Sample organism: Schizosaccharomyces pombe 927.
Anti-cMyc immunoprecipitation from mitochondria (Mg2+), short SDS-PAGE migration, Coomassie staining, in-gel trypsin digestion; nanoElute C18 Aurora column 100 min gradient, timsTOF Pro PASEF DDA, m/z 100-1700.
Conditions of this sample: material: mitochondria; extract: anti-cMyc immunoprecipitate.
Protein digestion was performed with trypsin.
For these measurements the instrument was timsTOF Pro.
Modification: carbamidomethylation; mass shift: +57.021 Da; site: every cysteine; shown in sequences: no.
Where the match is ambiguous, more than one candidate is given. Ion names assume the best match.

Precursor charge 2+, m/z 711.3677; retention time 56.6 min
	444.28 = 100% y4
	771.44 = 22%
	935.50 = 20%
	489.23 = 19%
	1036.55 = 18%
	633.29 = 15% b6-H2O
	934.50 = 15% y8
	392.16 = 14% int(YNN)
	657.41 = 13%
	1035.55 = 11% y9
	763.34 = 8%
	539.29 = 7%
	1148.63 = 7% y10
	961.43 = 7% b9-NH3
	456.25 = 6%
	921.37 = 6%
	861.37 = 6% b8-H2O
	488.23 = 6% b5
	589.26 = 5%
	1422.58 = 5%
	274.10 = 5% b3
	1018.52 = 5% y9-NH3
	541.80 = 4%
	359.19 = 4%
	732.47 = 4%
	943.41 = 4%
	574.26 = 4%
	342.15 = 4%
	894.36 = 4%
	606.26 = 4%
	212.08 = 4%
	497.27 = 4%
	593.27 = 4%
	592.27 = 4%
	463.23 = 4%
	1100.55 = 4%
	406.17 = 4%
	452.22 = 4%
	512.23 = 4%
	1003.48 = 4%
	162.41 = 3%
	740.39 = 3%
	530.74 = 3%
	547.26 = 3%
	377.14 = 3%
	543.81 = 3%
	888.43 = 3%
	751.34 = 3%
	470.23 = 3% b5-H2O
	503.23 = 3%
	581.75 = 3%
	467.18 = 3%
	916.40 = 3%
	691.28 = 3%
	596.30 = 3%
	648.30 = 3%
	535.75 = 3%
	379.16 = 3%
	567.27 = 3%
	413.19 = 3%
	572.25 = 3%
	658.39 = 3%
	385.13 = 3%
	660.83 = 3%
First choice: GSELTYNNVPISK 90%
Modifications: none; Chemical formula: C62H100N16O22; Calculated monoisotopic mass: 1420.7198 Da; Error: +0.7 ppm; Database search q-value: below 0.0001; From protein: Probable ATP-citrate synthase subunit 1 (SPBC1703.07, Q9P7W3); Position in protein: 369-381; Protein's organism: Schizosaccharomyces pombe; Neutral mass: 1420.721 Da